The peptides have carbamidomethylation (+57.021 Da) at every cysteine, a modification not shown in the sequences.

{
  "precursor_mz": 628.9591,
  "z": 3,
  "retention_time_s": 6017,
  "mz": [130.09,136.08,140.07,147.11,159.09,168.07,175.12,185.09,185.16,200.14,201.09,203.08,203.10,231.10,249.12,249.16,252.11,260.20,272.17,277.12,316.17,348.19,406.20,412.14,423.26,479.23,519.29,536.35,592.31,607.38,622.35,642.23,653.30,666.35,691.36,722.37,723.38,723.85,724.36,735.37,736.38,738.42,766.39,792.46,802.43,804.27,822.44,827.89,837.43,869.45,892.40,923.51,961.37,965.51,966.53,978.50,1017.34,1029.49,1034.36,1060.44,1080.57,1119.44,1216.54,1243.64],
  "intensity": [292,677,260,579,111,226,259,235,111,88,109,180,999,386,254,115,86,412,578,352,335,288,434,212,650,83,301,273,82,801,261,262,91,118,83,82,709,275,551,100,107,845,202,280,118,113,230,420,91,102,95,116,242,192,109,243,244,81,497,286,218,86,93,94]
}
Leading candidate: TECNHYNN[Deamidated]IMALYLK [moderate] or TECNHYN[Deamidated]NIMALYLK [very low]
Precursor neutral mass: 1883.855 Da
Peak annotations for the first candidate: [(147.11, "y1"), (260.20, "y2"), (423.26, "y3"), (536.35, "y4"), (607.38, "y5"), (738.42, "y6"), (966.53, "y8"), (1080.57, "y9"), (1243.64, "y10"), (827.89, "y13^2+"), (892.40, "y14^2+"), (231.10, "b2"), (642.23, "b5"), (1034.36, "b8"), (130.09, "y1-NH3"), (1017.34, "b8-NH3"), (203.10, "a2"), (203.08, "int. MA"), (252.11, "int. NH"), (316.17, "int. IMA"), (348.19, "int. ALY"), (412.14, "int. CNH"), (479.23, "int. MALY"), (136.08, "immonium Y")]

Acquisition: Biological source: Homo sapiens. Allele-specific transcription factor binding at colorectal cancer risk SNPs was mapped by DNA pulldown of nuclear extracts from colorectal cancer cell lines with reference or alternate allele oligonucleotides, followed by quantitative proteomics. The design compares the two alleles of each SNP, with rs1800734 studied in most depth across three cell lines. The proteins had been digested by trypsin. Fragmentation was carried out by HCD.